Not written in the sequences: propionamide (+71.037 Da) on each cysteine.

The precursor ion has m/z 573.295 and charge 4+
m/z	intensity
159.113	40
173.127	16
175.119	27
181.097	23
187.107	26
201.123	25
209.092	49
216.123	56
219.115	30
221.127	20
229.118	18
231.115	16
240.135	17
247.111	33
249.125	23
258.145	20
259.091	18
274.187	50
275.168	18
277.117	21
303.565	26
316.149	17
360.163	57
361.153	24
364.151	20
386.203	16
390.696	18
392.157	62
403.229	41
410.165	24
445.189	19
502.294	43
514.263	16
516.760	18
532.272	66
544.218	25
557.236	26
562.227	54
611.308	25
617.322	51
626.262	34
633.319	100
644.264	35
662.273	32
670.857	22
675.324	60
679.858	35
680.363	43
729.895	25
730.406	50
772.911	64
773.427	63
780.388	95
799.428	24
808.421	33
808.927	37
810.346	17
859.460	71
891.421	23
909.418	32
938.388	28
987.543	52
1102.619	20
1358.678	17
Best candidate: M[Oxidation]VNSNLASVEELKEIDVEVR
Certainty: 0.99
Mods: oxidation on M1 | Share of listed intensity explained: 41% | Protein: Pyruvate dehydrogenase E1 component subunit alpha, somatic form, mitochondrial (PDHA1, A7MB35) | Location: 324-343 | Protein's organism: Bos taurus | Order not shown by the fragments: M1-V2, S4-N5, S8-V9, E10-L12
Interpreted peaks:
175.119  y1
274.187  y2
403.229  y3
502.294  y4
617.322  y5
730.406  y6
859.460  y7
987.543  y8
679.858  y11²⁺
772.911  y13²⁺
808.421  y14²⁺
247.111  b2
361.153  b3
562.227  b5
386.203  y3-NH3
670.857  y11-H2O²⁺
799.428  y14-H2O²⁺
544.218  b5-H2O
219.115  a2
240.135  internal ASV-H2O
258.145  internal ASV
316.149  internal SVE
445.189  internal SVEE
680.363  y11²⁺+i
808.927  y14²⁺+i
Looks chimeric with: EPGSGFSFEFTEQQK [z=3] - y2 275.168, y4 532.272, y5 633.319, b7 662.273, y6 780.388, b9 938.388

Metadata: This one is from Bos taurus. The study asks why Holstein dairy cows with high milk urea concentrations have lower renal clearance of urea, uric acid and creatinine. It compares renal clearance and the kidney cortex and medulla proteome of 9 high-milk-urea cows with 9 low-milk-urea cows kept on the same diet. Sample conditions: strain: German Holstein; material: kidney cortex and medulla; medium: total mixed ration, 15% crude protein. The protease used was trypsin. The mass spectrometer was Q Exactive HF.